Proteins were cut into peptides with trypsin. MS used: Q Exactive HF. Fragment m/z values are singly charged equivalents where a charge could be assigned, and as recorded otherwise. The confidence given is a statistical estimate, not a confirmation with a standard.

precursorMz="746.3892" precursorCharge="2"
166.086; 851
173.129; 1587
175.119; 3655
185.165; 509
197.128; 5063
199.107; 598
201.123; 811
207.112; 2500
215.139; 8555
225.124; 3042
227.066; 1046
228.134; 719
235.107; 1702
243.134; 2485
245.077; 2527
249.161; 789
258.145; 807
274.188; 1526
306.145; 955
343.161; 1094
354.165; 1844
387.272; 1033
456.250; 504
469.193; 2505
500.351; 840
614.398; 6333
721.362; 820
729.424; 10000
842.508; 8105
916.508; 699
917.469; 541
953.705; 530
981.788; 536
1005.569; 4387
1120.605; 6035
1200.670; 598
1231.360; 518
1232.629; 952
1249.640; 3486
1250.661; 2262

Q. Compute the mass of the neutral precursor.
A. 1490.764 Da; that is (m/z − 1.00728) times 2.

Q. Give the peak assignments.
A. 175.12 -> y1; 274.19 -> y2; 387.27 -> y3; 500.35 -> y4; 614.40 -> y5; 729.42 -> y6; 842.51 -> y7; 1005.57 -> y8; 1120.61 -> y9; 1249.64 -> y10; 243.13 -> b2; 225.12 -> b2-H2O; 354.17 -> b3-H2O; 469.19 -> b4-H2O; 215.14 -> a2; 227.07 -> internal-ED-H2O; 228.13 -> internal-NL; 245.08 -> internal-ED; 343.16 -> internal-IDN

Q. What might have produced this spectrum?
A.
- ELEDYIDNLLVR - confident

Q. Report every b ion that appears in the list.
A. b2.